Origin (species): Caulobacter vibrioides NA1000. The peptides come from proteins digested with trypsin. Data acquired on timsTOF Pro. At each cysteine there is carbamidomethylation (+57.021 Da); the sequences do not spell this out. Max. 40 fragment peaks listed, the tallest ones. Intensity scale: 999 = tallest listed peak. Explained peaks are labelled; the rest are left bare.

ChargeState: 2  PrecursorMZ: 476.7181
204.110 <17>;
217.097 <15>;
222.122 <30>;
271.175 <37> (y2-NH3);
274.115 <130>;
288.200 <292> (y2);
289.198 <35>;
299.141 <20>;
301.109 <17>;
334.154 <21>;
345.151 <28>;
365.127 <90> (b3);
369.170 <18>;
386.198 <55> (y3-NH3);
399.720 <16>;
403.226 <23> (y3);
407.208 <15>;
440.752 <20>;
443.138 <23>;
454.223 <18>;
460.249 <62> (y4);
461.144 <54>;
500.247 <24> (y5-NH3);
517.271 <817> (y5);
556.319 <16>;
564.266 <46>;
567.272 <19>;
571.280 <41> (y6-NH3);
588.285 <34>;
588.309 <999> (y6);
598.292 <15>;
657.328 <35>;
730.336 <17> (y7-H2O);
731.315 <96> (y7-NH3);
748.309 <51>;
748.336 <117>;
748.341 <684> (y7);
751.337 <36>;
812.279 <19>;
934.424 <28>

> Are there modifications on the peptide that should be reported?
No modification to report.

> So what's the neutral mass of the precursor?
Evaluating 2 × (m/z − 1.00728) gives 951.422 Da.

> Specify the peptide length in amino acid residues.
9 residues.

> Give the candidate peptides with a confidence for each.
GFCAGGDIR 99%

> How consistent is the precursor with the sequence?
Theoretical m/z = 476.7189, thus error = -1.7 ppm.